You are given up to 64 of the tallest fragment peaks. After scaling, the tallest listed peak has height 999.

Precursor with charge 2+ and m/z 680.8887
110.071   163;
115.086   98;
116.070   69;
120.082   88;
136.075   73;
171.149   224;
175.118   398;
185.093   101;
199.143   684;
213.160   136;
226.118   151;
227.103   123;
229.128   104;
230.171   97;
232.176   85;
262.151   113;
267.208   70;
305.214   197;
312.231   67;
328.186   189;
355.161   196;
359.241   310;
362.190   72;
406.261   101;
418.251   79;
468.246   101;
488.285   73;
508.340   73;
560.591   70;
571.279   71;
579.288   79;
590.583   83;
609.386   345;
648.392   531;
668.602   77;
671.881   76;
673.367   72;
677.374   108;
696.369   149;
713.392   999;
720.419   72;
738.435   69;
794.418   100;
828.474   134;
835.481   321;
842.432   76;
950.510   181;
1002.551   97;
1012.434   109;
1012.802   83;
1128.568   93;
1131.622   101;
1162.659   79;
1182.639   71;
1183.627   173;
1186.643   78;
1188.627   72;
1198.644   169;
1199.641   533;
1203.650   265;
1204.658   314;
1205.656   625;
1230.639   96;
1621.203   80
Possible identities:
- [+304.2071]-TLEPQELAR - high
Elemental formula: C53[13C]7H102N14[15N]2O19
Intensity explained: 32%
Observed mass: 1359.763 Da
Peaks accounted for:
110.071   163 "?";
115.086   98 "?";
116.070   69 "?";
120.082   88 "?";
136.075   73 "?";
171.149   224 "?";
175.118   398 "y1";
185.093   101 "?";
199.143   684 "?";
213.160   136 "?";
226.118   151 "?";
227.103   123 "?";
229.128   104 "y2-NH3";
230.171   97 "?";
232.176   85 "?";
262.151   113 "?";
267.208   70 "?";
305.214   197 "intact tag";
312.231   67 "?";
328.186   189 "?";
355.161   196 "EPQ internal";
359.241   310 "y3";
362.190   72 "?";
406.261   101 "b1";
418.251   79 "?";
468.246   101 "LEPQ internal";
488.285   73 "y4";
508.340   73 "?";
560.591   70 "?";
571.279   71 "?";
579.288   79 "?";
590.583   83 "?";
609.386   345 "?";
648.392   531 "b3";
668.602   77 "?";
671.881   76 "precursor-H2O²⁺";
673.367   72 "?";
677.374   108 "?";
696.369   149 "y6-NH3";
713.392   999 "y6";
720.419   72 "?";
738.435   69 "?";
794.418   100 "?";
828.474   134 "?";
835.481   321 "?";
842.432   76 "y7";
950.510   181 "?";
1002.551   97 "b6";
1012.434   109 "?";
1012.802   83 "?";
1128.568   93 "?";
1131.622   101 "?";
1162.659   79 "?";
1182.639   71 "?";
1183.627   173 "?";
1186.643   78 "b8";
1188.627   72 "?";
1198.644   169 "?";
1199.641   533 "?";
1203.650   265 "?";
1204.658   314 "?";
1205.656   625 "?";
1230.639   96 "?";
1621.203   80 "?"

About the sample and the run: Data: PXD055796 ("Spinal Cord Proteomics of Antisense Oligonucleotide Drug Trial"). Biological source: Homo sapiens. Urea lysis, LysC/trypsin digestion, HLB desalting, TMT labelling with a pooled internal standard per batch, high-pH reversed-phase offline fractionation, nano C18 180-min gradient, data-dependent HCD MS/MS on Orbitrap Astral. Conditions of this sample: run type: fraction series; material: spinal cord tissue; extract: high-pH reversed-phase peptide fraction; fraction: 56. The enzyme used for digestion was trypsin. Precursors were fragmented using HCD; instrument: Orbitrap Astral.